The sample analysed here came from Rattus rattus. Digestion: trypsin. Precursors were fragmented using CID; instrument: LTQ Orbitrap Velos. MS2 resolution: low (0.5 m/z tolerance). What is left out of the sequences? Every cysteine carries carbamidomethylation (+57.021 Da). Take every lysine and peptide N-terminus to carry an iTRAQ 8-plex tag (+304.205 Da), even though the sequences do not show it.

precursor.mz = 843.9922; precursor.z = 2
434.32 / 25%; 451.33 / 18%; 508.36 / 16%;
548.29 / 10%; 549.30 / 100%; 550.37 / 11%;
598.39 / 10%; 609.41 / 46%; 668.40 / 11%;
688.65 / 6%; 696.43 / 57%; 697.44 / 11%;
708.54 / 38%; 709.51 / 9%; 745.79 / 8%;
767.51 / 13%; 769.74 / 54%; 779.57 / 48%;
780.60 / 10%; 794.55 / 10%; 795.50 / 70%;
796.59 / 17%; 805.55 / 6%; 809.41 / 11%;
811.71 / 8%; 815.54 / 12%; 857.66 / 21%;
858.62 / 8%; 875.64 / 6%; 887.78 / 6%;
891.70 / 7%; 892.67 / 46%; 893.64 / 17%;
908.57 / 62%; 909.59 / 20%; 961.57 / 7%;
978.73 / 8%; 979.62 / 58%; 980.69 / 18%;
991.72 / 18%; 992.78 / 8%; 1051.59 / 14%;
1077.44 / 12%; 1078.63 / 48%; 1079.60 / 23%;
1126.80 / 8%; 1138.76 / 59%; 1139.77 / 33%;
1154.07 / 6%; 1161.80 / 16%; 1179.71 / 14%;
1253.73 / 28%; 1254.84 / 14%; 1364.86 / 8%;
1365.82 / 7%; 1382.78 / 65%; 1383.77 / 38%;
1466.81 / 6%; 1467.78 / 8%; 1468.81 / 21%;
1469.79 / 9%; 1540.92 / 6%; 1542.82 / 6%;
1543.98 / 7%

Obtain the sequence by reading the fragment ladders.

The precursor ion (m/z 843.9922, charge 2+) has a neutral mass of 1685.970 Da.

y ions read from the C-terminal end; the starting point is water plus a proton (19.018):
y1 451.33: +432.31 = K(+304.21)
y2 508.36: +57.03 = G
y3 609.41: +101.05 = T
y4 708.54: +99.13 = V
y5 779.57: +71.03 = A
y6 892.67: +113.10 = L/I
y7 991.72: +99.05 = V
y8 1138.76: +147.04 = F
y9 1253.73: +114.97 = D
From the final y ion to the whole peptide (MH+): 433.25 = E with the terminal +304.21

Reading the b ions from the N-terminus, with a proton (1.007) as the start:
b1 434.32: +433.31 = E with the terminal +304.21
b2 549.30: +114.98 = D
b3 696.43: +147.13 = F
b4 795.50: +99.07 = V
b5 908.57: +113.07 = L/I
b6 979.62: +71.05 = A
b7 1078.63: +99.01 = V
b8 1179.71: +101.08 = T
From the last b ion to the whole peptide (MH+, less water): 489.26 = possibly G + K(+304.21) (order not shown)

The peptide assignment is EDFVLAVTGK, for which the calculated mass is 1685.981 Da. Caveat: nothing in these steps tells L from I.

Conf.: 99%
Identified fragments:
b1: 434.32
y1: 451.33
y2: 508.36
b2: 549.30
b2 iso1: 550.37
y3: 609.41
a3: 668.40
b3: 696.43
b3 iso1: 697.44
y4: 708.54
y4 iso1: 709.51
a4: 767.51
y5: 779.57
y5 iso1: 780.60
b4: 795.50
b4 iso1: 796.59
y6-NH3: 875.64
y6: 892.67
y6 iso1: 893.64
b5: 908.57
b5 iso1: 909.59
b6-H2O: 961.57
b6: 979.62
b6 iso1: 980.69
y7: 991.72
y7 iso1: 992.78
b7: 1078.63
b7 iso1: 1079.60
y8: 1138.76
y8 iso1: 1139.77
b8-H2O: 1161.80
b8: 1179.71
y9: 1253.73
y9 iso1: 1254.84